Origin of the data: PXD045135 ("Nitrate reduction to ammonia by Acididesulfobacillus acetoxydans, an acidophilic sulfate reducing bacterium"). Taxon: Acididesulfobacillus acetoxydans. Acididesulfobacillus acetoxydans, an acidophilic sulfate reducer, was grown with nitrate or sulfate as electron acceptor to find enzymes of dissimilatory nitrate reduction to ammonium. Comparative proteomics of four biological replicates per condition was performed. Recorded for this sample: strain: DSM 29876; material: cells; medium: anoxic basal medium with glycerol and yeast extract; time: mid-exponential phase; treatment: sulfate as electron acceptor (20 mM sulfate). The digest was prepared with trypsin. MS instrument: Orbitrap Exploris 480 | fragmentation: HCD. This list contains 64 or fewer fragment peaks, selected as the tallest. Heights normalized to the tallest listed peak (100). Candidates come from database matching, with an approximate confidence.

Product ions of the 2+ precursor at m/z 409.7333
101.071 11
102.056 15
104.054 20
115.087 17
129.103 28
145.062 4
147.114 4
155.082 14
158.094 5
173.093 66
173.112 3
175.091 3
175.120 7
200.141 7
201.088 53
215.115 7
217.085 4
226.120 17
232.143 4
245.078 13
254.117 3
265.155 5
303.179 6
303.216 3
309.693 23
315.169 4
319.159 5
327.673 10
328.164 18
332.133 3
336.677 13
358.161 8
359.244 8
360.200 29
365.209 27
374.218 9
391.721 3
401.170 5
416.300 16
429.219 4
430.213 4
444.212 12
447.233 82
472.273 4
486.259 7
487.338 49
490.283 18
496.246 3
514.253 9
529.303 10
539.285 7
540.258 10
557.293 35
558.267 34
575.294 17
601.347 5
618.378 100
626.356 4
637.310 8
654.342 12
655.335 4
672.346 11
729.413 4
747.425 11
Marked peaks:
147.114: y1
303.216: y2
416.300: y3
487.338: y4
618.378: y5
309.693: y5^2
747.425: y6
374.218: y6^2
201.088: b2
332.133: b3
672.346: b6
336.677: b6^2
129.103: y1-H2O
601.347: y5-NH3
729.413: y6-H2O
365.209: y6-H2O^2
654.342: b6-H2O
655.335: b6-NH3
327.673: b6-H2O^2
328.164: b6-NH3^2
173.093: a2
472.273: int MALR
102.056: imm. E
104.054: imm. M
Top hit: AEMALRK
Certainty: near certain
Molecular formula: C34H63N11O10S
Theoretical neutral mass: 817.4480 Da
Bond coverage: 6 of 6
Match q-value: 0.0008
Source protein: ATP synthase epsilon chain (atpC, A0A8S0Y1N7)
Taxon: Acididesulfobacillus acetoxydans
Measured neutral mass: 817.452 Da
Another precursor seems to contribute: AKDELPQSGAGR [z=3] - y1 175.120, b2 200.141, y2 232.143, y3 303.179, b3 315.169, y4 360.200, b4 444.212, y5 447.233, b5 557.293, y6 575.294